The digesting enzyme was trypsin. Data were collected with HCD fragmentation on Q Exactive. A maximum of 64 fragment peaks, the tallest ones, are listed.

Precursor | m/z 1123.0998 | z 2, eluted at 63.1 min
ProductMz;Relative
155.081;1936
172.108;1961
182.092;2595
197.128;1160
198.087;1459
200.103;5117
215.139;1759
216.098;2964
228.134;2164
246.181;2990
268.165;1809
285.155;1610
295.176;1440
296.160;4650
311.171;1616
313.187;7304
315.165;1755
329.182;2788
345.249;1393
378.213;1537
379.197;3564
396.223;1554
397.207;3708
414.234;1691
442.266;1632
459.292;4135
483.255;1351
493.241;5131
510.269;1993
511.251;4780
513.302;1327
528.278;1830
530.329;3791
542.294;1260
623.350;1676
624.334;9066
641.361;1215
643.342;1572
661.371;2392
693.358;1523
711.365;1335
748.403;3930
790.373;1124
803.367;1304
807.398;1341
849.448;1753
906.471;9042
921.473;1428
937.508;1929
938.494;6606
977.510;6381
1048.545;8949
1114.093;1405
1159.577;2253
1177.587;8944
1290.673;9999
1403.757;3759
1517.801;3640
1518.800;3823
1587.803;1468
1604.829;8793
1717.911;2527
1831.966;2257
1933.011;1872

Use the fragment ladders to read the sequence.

For precursor m/z 1123.0998 and charge 2+: neutral mass 2244.185 Da.

y ions in order from the C-terminus, measured from water plus a proton (19.018):
y2 246.181: +227.163 = a mass that would fit K + V
y3 345.249: +99.068 = V
y4 459.292: +114.043 = N
y5 530.329: +71.037 = A
y6 661.371: +131.042 = M
y7 748.403: +87.032 = S
y8 849.448: +101.045 = T
y9 906.471: +57.023 = G
y10 977.510: +71.039 = A
y11 1048.545: +71.035 = A
y12 1177.587: +129.042 = E
y13 1290.673: +113.086 = L/I
y14 1403.757: +113.084 = L/I
y15 1517.801: +114.044 = N
y16 1604.829: +87.028 = S
y17 1717.911: +113.082 = L/I
y18 1831.966: +114.055 = N
y19 1933.011: +101.045 = T
Last y ion to MH+: 312.18 = an unresolved gap

b series from the N-terminal end, starting value H+ (1.007):
b2 200.103: +199.096 = a mass that would fit A + Q
b3 313.187: +113.084 = L/I
b4 414.234: +101.047 = T
b5 528.278: +114.044 = N
b6 641.361: +113.083 = L/I

That gives <gap 199.096>LTNLSNLLEAAGTSMANV<gap 227.163>; these steps do not settle the rest. Read L as L or I.

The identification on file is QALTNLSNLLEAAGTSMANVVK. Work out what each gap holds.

199.096 = QA (calculated 199.096)
227.163 = VK (calculated 227.163)
Peptide mass: 2244.178 Da (calculated).

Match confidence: 99%
Peak labels: 1290.673 (y_13), 624.334 (b_6-NH3), 906.471 (y_9), 1048.545 (y_11), 1177.587 (y_12), 1604.829 (y_16), 313.187 (b_3), 938.494 (b_9-NH3), 977.510 (y_10), 200.103 (b_2), 511.251 (b_5-NH3), 296.160 (b_3-NH3), 459.292 (y_4), 748.403 (y_7), 1518.800 (y_15 isotope), 530.329 (y_5), 1403.757 (y_14), 397.207 (b_4-NH3), 1517.801 (y_15), 246.181 (y_2), 216.098 (internal-TN), 329.182 (internal-LTN), 182.092 (b_2-H2O), 1717.911 (y_17), 661.371 (y_6), 1831.966 (y_18), 1159.577 (y_12-H2O), 228.134 (internal-NL), 510.269 (b_5-H2O), 172.108 (a_2), 937.508 (b_9-H2O), 1933.011 (y_19), 528.278 (b_5), 215.139 (internal-LT), 315.165 (internal-NLS), 849.448 (y_8), 414.234 (b_4), 623.350 (b_6-H2O), 442.266 (y_4-NH3), 311.171 (internal-LTN-H2O), 285.155 (internal-ANV), 396.223 (b_4-H2O), 1587.803 (y_16-NH3), 198.087 (internal-TN-H2O), 295.176 (b_3-H2O), 1114.093 (parent-H2O^2), 345.249 (y_3), 711.365 (b_7-NH3), 513.302 (y_5-NH3), 641.361 (b_6), 197.128 (internal-LT-H2O)